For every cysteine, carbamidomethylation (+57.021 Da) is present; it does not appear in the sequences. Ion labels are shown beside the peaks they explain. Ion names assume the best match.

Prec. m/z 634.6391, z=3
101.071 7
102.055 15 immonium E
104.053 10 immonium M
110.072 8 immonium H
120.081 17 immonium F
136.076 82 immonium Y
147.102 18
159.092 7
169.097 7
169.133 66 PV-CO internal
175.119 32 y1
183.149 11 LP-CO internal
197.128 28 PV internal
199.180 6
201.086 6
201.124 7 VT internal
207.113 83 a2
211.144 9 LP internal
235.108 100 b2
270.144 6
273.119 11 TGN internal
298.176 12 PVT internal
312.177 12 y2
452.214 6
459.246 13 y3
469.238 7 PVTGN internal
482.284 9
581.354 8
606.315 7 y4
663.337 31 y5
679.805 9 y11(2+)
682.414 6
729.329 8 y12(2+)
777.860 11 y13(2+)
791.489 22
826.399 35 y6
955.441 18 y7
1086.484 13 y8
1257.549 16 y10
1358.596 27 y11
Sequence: YALPVTGNMEYGFFHR (99%)
Chemical formula: C89H124N22O23S; Calculated mass: 1900.8930 Da; Matched intensity: 87%; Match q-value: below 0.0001; Protein: Flagellar associated protein (fap144, A8JG37); Residues: 87-102; Protein's organism: Chlamydomonas reinhardtii; Neutral mass: 1900.895 Da; Residues the ladder does not order: Y1-A2, G7-N8

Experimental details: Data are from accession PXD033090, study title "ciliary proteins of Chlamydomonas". Source species: Chlamydomonas reinhardtii. Recorded for this sample: strain: 21gr (CC-1690, mt+); genotype: wild type; material: cilia. Digest: trypsin. Tandem mass spectra were obtained on Q Exactive HF by means of HCD fragmentation.